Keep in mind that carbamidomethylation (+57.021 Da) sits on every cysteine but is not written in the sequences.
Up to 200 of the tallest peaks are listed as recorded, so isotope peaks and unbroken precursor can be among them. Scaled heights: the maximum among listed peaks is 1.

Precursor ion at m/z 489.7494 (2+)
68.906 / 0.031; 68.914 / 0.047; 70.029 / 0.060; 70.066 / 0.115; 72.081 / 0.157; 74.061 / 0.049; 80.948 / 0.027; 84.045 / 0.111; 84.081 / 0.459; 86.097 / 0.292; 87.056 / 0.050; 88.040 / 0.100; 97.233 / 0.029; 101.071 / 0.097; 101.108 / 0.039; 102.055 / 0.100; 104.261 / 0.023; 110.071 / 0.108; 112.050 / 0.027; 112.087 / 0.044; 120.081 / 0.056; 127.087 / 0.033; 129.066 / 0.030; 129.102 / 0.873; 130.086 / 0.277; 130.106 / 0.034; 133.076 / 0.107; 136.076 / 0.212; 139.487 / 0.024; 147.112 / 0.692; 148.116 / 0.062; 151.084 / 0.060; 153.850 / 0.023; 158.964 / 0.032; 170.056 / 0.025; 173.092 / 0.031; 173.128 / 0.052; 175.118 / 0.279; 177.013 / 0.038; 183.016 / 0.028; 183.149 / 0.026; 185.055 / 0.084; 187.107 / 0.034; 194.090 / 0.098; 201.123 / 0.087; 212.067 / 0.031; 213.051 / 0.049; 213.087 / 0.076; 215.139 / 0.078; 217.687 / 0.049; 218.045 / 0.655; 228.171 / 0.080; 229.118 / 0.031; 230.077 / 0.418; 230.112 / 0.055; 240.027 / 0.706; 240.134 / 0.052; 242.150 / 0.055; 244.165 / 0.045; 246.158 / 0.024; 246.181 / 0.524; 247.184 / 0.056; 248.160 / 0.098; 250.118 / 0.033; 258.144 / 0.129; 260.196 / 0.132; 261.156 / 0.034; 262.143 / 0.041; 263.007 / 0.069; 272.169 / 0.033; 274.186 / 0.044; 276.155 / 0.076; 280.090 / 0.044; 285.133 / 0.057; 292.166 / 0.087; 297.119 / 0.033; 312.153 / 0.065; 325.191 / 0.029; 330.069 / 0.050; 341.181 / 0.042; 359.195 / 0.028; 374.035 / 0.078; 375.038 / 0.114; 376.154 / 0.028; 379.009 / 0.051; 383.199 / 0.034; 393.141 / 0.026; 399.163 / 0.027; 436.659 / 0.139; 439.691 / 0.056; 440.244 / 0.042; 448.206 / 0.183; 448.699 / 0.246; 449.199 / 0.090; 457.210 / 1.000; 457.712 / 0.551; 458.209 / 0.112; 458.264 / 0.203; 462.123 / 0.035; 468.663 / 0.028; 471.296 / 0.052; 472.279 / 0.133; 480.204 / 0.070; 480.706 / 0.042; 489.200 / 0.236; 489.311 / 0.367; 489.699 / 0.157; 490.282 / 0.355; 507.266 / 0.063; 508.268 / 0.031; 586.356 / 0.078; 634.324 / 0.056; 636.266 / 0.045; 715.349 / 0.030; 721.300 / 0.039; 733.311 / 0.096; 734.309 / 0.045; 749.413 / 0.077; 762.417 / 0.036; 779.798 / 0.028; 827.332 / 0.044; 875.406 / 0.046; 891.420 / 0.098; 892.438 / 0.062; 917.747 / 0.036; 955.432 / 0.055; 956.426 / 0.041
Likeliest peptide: DNYKPDVK (99%)
Precursor mass error: +2.5 ppm
Share of listed intensity explained: 33%
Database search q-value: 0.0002
From protein: Spliceosome-associated factor 1, recruiter of U4/U6.U5 tri-snRNP (sart1, Q6DG11)
Organism: Danio rerio
Neutral mass: 977.484 Da
Fragment annotation: y1 (147.112), y2 (246.181), y4 (458.264), y5 (586.356), y6 (749.413), b2 (230.077), b3 (393.141), b6 (733.311), y1-H2O (129.102), y1-NH3 (130.086), y2-H2O (228.171), y4-H2O (440.244), b2-H2O (212.067), b2-NH3 (213.051), a1 (88.040), internal PDV (312.153), internal KPD (341.181), P immonium (70.066), V immonium (72.081), K-NH3 immonium (84.081), N immonium (87.056), K immonium (101.108), Y immonium (136.076), y1-H2O isotope (130.106), y1 isotope (148.116), y2 isotope (247.184), b6 isotope (734.309)

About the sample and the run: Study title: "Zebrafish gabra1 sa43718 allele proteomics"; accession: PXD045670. Sample organism: Danio rerio. The sample: material: whole brain homogenate. The proteins underwent trypsin digestion. Spectra from Q Exactive.